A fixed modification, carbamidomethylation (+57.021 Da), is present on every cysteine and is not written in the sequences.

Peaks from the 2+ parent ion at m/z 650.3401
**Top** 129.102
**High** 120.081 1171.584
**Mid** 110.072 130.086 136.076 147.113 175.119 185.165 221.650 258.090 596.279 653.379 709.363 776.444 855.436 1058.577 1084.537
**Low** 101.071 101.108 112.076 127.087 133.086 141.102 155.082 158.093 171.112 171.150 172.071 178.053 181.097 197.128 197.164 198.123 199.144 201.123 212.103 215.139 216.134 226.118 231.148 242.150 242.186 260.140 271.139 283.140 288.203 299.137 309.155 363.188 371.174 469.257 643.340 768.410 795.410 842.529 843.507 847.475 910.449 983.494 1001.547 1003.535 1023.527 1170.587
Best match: KSTQSDLAFFR 99%
Mods: none | Chemical formula: C58H90N16O18 | Mass error: +2.9 ppm | Bonds covered: 8 of 10 | Protein match: 52 kDa repressor of the inhibitor of the protein kinase (THAP12, O43422) | Position in protein: 13-23 | Taxon: Homo sapiens | Precursor neutral mass: 1298.666 Da
Assignments: imm(Q) 101.071, a1 101.108, imm(F) 120.081, y1-NH3 158.093, y1 175.119, b2-H2O 198.123, b2 216.134, y3 469.257, y5 653.379, y6 768.410, y7 855.436, y8 983.494, y9 1084.537, y10 1171.584

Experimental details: This sample is of Homo sapiens origin. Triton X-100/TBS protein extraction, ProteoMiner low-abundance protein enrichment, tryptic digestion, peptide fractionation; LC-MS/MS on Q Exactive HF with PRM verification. Sample conditions: material: colon tissue; method: LC-MS/MS, Q Exactive HF. Protein digestion was performed with trypsin. Frag. method: HCD.